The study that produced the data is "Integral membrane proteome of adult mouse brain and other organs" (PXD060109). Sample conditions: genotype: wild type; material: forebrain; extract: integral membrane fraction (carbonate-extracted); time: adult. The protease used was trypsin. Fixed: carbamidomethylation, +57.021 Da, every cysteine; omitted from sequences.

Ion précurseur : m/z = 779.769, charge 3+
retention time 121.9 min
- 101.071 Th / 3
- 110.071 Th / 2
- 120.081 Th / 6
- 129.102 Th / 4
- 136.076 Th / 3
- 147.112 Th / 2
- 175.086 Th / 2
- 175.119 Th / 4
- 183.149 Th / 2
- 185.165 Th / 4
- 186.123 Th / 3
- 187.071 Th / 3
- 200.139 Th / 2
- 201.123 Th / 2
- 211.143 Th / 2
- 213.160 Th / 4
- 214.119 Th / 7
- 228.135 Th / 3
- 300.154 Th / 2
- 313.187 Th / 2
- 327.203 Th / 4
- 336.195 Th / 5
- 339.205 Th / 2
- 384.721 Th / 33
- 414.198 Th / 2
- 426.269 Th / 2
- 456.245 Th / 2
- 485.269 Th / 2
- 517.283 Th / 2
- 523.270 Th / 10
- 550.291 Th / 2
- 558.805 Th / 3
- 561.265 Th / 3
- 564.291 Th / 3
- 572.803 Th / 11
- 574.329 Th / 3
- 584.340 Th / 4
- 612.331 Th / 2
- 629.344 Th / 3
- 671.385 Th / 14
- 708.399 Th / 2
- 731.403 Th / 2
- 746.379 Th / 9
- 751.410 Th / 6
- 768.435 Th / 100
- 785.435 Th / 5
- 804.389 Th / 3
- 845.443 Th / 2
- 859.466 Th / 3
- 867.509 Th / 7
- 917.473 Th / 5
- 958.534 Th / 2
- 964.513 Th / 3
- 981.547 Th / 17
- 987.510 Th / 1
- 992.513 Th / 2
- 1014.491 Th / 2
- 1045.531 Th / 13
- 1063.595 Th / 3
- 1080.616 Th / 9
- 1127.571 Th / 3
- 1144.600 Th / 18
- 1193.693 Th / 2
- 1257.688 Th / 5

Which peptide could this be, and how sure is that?
GEINFKDIQVIVNVPPTVQAR
Estimated probability: 99%

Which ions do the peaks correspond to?
101.071: immonium Q, 120.081: immonium F, 175.119: y1, 185.165: int. VI-CO, 186.123: int. VN-CO, 187.071: b2, 200.139: int. IN-CO, 201.123: int. TV, 213.160: int. VI, 214.119: int. VN, 228.135: int. IN, 300.154: b3, 313.187: int. VNV, 327.203: int. IVN, 336.195: y6++, 384.721: y7++, 414.198: b4, 426.269: int. VIVN, 456.245: int. DIQV, 485.269: int. KDIQ, 523.270: b9++, 561.265: b5, 564.291: b10-NH3++, 572.803: b10++, 574.329: y5, 629.344: b11++, 671.385: y6, 751.410: y7-NH3, 768.435: y7, 785.435: b14++, 804.389: b7, 867.509: y8, 917.473: b8, 964.513: y9-NH3, 981.547: y9, 1045.531: b9, 1063.595: y10-NH3, 1080.616: y10, 1127.571: b10-NH3, 1144.600: b10, 1193.693: y11, 1257.688: b11

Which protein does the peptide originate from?
Neural cell adhesion molecule 1 (Ncam1, P13595), residues 197 to 217.

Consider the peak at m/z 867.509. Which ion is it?
m/z 867.509 is labelled y8, which refers to the last 8 residues (VPPTVQAR), charge 1+.

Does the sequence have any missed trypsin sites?
Total missed: 1 (after K6).